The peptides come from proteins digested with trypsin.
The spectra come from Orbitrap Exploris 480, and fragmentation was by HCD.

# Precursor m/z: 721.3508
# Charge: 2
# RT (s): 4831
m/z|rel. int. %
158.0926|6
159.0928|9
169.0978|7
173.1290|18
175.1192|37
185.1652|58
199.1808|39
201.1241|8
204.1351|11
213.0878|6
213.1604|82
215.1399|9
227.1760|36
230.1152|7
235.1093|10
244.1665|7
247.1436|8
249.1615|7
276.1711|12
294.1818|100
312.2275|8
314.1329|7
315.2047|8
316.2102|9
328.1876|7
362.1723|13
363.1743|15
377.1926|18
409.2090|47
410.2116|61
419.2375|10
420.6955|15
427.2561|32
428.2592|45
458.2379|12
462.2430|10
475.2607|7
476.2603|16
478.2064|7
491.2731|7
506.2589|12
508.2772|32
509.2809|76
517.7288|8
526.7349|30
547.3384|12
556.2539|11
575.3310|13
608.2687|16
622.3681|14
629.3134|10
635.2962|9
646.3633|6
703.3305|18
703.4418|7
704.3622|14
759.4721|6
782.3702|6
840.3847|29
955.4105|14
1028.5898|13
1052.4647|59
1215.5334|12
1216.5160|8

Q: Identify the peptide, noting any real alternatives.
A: LLYPDHFYMSR (prob. 99%)

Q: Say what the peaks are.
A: y8 (1052.4647), a2 (199.1808), y1 (175.1192), b2 (227.1760), y8++ (526.7349), y6 (840.3847), y5 (703.3305), y9++ (608.2687), y6++ (420.6955), y7 (955.4105), y9 (1215.5334), y4 (556.2539), y8-H2O++ (517.7288), y7++ (478.2064), y1-NH3 (158.0926)

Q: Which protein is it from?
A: protein-serine/threonine phosphatase (101745024, A0A8R2CAB1), residues 282 to 292.

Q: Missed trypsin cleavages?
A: No, none.

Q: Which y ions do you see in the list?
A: y1, y4, y5, y6, y7, y8 and y9.